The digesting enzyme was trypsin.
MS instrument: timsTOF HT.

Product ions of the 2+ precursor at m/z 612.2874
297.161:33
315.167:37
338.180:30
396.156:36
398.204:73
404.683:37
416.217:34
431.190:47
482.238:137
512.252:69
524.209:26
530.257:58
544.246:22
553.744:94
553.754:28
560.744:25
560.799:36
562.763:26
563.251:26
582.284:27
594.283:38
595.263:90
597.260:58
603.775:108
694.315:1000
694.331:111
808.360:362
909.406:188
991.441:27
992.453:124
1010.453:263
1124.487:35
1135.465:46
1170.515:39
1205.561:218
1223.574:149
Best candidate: VNTTNPDGSYR (confident, 99%)
Molecular formula: C50H78N16O20 | Backbone bonds with an ion: 8 of 10 | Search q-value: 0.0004 | Precursor neutral mass: 1222.560 Da | Specificity: one end was not made by the enzyme | Stretches of unproven order: G8-S9, Y10-R11
Ions assigned: b3 (315.167) | y2 (338.180) | b4-H2O (398.204) | y7++ (404.683) | b4 (416.217) | int. NTTN (431.190) | y4 (482.238) | b5-H2O (512.252) | b5 (530.257) | y10-H2O++ (553.744) | y5 (597.260) | precursor-NH3++ (603.775) | y6 (694.315) | y7 (808.360) | y8 (909.406) | y9-H2O (992.453) | y9 (1010.453) | y10 (1124.487) | precursor (1223.574)